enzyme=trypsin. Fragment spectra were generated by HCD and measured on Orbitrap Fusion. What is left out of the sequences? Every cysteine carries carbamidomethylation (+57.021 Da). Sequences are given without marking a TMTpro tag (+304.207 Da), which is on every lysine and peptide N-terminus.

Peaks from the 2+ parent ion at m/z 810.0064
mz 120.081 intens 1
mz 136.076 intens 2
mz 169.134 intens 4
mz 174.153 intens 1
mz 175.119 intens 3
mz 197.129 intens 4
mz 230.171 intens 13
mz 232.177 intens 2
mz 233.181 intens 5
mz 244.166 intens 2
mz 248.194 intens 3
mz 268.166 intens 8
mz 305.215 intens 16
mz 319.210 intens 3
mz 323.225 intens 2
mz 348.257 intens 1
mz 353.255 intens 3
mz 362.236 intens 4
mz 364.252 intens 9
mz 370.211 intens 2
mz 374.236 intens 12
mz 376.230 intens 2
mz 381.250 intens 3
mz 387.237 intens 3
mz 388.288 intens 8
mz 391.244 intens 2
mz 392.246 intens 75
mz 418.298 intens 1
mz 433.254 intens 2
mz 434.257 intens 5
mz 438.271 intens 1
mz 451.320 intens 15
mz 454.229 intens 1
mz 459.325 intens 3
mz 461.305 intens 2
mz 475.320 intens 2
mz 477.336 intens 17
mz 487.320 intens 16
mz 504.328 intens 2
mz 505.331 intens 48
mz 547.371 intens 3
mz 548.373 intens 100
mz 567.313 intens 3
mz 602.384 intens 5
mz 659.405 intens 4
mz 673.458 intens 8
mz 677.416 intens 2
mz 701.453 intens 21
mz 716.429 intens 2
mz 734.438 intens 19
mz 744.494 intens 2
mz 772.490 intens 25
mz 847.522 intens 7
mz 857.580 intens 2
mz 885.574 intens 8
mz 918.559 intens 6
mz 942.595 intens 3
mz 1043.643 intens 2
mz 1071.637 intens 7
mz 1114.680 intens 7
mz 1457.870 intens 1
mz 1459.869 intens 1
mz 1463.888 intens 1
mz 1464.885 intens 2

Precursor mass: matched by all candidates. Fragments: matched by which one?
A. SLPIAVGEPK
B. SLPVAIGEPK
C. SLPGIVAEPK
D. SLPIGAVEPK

B - SLPVAIGEPK. For the b and y ions, the match counts are 11 for A, 15 for B, 12 for C and 11 for D.

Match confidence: 0.99
Peak assignments: 451.320 = y1 +K, 548.373 = y2 +P, 677.416 = y3 +E, 734.438 = y4 +G, 847.522 = y5 +I, 918.559 = y6 +A, 1114.680 = y8 +PV, 392.246 = b1 +S, 505.331 = b2 +L, 602.384 = b3 +P, 701.453 = b4 +V, 772.490 = b5 +A, 885.574 = b6 +I, 942.595 = b7 +G, 1071.637 = b8 +E, 659.405 = y3-H2O, 716.429 = y4-H2O, 487.320 = b2-H2O, 364.252 = a1, 477.336 = a2, 673.458 = a4, 744.494 = a5, 857.580 = a6, 1043.643 = a8, 169.134 = internal PV-CO, 197.129 = internal PV, 268.166 = internal PVA, 381.250 = internal LPVA, 438.271 = internal PVAIG, 567.313 = internal PVAIGE, 305.215 = intact tag